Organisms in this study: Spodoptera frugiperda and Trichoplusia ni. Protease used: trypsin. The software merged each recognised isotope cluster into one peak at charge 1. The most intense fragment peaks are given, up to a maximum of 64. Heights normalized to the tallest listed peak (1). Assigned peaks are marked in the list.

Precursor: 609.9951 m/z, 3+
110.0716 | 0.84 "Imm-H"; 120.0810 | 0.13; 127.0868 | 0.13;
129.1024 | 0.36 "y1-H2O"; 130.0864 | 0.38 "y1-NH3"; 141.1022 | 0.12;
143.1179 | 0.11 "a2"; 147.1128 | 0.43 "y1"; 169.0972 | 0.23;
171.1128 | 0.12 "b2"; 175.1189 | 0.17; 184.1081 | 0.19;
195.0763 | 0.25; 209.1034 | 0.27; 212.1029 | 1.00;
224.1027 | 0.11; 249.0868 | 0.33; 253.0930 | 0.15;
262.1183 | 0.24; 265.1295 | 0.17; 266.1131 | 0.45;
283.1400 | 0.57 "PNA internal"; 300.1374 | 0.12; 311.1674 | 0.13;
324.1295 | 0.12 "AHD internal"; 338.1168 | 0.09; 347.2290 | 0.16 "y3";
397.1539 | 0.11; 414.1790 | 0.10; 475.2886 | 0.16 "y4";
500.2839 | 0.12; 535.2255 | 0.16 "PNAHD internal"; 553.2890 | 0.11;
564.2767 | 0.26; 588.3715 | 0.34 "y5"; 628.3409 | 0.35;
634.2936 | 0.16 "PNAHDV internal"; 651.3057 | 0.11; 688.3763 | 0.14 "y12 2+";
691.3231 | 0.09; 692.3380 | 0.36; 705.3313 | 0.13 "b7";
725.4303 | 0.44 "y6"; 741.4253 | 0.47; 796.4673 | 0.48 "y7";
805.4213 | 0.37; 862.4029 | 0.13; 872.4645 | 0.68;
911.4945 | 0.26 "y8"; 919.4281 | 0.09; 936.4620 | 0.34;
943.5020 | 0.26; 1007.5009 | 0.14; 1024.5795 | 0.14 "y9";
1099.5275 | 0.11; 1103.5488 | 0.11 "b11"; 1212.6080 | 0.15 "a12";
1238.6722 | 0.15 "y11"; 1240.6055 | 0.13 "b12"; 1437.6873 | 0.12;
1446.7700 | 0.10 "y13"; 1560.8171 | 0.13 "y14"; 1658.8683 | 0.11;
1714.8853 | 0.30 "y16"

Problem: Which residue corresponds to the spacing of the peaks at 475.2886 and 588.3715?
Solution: Gap: 113.0829 | Match: leucine or isoleucine (L/I) | Residue mass: 113.0841

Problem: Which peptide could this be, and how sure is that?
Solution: LGPNAHDVIDAHLQSIK - very strong, 99%

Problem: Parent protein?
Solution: Ran GTPase-activating protein 1-like (LOC118280961, A0A9R0F2E7, Spodoptera frugiperda), residues 433 to 449; the same sequence is also encoded elsewhere (other genes: 1).

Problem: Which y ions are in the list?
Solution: y1, y3, y4, y5, y6, y7, y8, y9, y11, y12, y13, y14 and y16.

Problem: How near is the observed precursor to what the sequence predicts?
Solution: We calculate m/z 609.9952, so the error is -0.2 ppm.

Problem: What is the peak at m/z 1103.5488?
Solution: Peak m/z 1103.5488 -> b11: the first 11 residues (LGPNAHDVIDA), charge 1+.